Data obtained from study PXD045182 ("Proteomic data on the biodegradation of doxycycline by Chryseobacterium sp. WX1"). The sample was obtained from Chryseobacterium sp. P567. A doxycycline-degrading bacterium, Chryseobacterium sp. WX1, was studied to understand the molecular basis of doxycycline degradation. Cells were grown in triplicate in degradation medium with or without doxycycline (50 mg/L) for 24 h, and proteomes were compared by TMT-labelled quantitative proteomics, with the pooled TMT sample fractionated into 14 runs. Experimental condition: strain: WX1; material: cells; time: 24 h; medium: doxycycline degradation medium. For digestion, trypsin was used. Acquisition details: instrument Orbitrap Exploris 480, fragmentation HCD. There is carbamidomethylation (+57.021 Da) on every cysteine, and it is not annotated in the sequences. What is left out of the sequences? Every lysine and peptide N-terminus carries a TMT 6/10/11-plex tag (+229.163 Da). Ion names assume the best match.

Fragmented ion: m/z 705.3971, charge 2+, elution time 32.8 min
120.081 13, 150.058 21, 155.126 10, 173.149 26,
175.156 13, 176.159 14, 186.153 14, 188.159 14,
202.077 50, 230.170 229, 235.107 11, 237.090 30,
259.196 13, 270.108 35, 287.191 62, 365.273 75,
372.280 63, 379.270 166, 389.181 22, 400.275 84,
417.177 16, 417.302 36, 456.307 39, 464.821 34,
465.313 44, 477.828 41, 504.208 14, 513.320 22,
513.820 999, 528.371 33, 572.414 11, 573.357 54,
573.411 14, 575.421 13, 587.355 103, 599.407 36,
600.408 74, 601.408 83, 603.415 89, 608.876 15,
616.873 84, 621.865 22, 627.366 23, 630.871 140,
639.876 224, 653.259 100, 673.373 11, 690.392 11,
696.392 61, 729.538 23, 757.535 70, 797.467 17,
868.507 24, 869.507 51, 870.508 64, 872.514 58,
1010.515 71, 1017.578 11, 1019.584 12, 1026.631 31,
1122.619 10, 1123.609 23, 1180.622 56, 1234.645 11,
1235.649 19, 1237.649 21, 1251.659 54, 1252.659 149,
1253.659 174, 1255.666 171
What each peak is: 120.081 (imm(F)), 150.058 (y(1)), 230.170 (whole tag), 235.107 (int. FS), 237.090 (y(2)), 259.196 (a(1)), 270.108 (int. PGD), 287.191 (b(1)), 372.280 (a(2)), 400.275 (b(2)), 417.177 (int. PGDF), 456.307 (b(5)++), 504.208 (int. PGDFS), 513.820 (b(6)++), 587.355 (b(7)++), 621.865 (b(8)-H2O++), 627.366 (int. KPGD), 630.871 (b(8)++), 653.259 (y(6)), 696.392 (precursor-H2O++), 729.538 (a(3)), 757.535 (b(3)), 1010.515 (y(7)), 1026.631 (b(6)), 1123.609 (y(8))
ID: GIKPGDFSM [high, 99%]
Modified residues: only the fixed ones
Molecular formula: C58[13C]8H106N12[15N]2O17S
Error: +0.4 ppm
Bonds covered: 7 of 8
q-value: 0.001
Neutral mass: 1408.780 Da
Order taken from the database: P4-G5